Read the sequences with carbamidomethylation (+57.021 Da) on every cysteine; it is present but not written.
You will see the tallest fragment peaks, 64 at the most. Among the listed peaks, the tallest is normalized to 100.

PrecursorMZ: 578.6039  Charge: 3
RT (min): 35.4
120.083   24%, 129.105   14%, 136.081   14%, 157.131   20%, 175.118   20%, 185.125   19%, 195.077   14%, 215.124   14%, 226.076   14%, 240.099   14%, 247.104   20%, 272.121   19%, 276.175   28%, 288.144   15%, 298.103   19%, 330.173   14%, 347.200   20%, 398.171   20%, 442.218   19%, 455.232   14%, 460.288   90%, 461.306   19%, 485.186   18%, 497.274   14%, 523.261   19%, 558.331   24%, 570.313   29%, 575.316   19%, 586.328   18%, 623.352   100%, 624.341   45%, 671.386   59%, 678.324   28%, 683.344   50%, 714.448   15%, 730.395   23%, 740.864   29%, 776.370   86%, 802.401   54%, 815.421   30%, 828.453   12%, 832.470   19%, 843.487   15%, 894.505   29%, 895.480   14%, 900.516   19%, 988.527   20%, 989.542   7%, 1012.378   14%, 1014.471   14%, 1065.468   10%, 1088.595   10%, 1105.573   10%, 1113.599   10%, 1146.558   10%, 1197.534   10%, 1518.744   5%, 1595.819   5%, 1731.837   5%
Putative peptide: AM[+15.9949]CKDFAGDVYLTAR
Conf.: 90%
Calculated mass: 1732.7913 Da
Matched intensity: 22%
Bond coverage: 5 of 14
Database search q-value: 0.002
Observed mass: 1732.790 Da
Residues the ladder does not order: A1-D9, T13-A14
Matched peaks: 120.083 [imm F], 175.118 [y1], 272.121 [internal GDV], 330.173 [y3-NH3], 347.200 [y3], 460.288 [y4], 623.352 [y5], 1012.378 [b9]

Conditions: Taxon: Cyprinus carpio. Recorded for this sample: material: skin mucus; treatment: Ichthyophthirius multifiliis exposure by cohabitation; time: 1 day post-exposure; group: exposed 1 day. Proteolysis: trypsin. Measured on TripleTOF 5600.